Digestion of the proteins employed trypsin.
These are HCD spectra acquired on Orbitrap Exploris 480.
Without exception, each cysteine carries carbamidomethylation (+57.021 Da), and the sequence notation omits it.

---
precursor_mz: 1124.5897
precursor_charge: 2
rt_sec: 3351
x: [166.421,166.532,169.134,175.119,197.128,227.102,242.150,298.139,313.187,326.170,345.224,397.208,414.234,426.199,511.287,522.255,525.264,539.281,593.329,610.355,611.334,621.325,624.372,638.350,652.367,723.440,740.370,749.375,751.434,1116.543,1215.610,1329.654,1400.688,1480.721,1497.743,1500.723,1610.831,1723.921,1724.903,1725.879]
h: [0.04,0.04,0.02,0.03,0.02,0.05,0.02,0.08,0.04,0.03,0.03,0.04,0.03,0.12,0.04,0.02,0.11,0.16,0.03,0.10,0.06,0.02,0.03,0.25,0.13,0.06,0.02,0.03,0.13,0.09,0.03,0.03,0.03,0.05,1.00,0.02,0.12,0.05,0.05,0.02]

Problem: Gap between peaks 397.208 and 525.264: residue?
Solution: It works out to 128.056, which fits glutamine (Q) (residue mass 128.059).

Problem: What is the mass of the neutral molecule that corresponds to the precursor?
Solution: 2247.165 Da, calculated as (m/z − 1.00728) × 2.

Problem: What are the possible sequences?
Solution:
1. VPEAQLIPANVGGYVEHEGIR, very strong, 99%

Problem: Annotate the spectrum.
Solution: 175.119: y1, 345.224: y3, 740.370: y6, 1116.543: y10, 1215.610: y11, 1329.654: y12, 1400.688: y13, 1497.743: y14, 749.375: y14^2, 1610.831: y15, 1723.921: y16, 197.128: b2, 326.170: b3, 397.208: b4, 525.264: b5, 638.350: b6, 751.434: b7, 1480.721: y14-NH3, 621.325: b6-NH3, 169.134: a2, 610.355: a6, 723.440: a7, 227.102: internal PE, 242.150: internal QL, 298.139: internal PEA, 313.187: internal AQL, 426.199: internal PEAQ, 539.281: internal PEAQL, 652.367: internal PEAQLI

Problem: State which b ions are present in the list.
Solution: b2, b3, b4, b5, b6 and b7.